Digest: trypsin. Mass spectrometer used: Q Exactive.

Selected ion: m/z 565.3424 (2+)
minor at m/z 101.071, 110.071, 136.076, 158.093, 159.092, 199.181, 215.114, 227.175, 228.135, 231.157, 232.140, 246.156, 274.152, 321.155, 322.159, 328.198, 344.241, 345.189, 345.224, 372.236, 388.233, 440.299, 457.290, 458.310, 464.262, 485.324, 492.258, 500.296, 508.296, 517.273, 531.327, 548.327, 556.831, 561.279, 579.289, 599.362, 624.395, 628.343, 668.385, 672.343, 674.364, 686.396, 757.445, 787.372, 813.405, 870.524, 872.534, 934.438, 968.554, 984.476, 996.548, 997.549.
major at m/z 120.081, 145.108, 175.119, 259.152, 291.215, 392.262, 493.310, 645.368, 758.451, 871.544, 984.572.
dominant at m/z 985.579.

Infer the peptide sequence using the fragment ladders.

The precursor is at m/z 565.3424, its charge is 2+, and its neutral mass is 1128.670 Da.

Start at 19.018 (water plus a proton) and follow the y series from the C-terminus:
y1 175.119: +156.101 = R
y2 232.140: +57.021 = G
y3 345.224: +113.084 = L/I
y5 531.327: +186.103 = tentatively S + V, order unknown
y6 645.368: +114.041 = N
y7 758.451: +113.083 = L/I
y8 871.544: +113.093 = L/I
Remainder from the last y ion to MH+: 258.13 = N with the terminal +144.10

Start at 1.007 (a proton) and follow the b series from the N-terminus:
b1 259.152: +258.145 = N with the terminal +144.10
b2 372.236: +113.084 = L/I
b3 485.324: +113.088 = L/I
b4 599.362: +114.038 = N
b5 686.396: +87.034 = S

b 686.396 plus y 345.224 differs from the neutral mass plus two protons by 99.06 = V

[iTRAQ4plex]-NLLNSVIGR matches; calculated mass 1128.674 Da. The masses do not tell L from I, so that choice is not read from the ladders.

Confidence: 0.99
Peak labels:
m/z 145.108: tag ion
m/z 158.093: y1-NH3+
m/z 175.119: y1+
m/z 215.114: y2-NH3+
m/z 231.157: a1+
m/z 232.140: y2+
m/z 259.152: b1+
m/z 328.198: y3-NH3+
m/z 344.241: a2+
m/z 345.224: y3+
m/z 372.236: b2+
m/z 485.324: b3+
m/z 531.327: y5+
m/z 556.831: parent-NH3++
m/z 599.362: b4+
m/z 628.343: y6-NH3+
m/z 645.368: y6+
m/z 668.385: b5-H2O+
m/z 686.396: b5+
m/z 758.451: y7+
m/z 871.544: y8+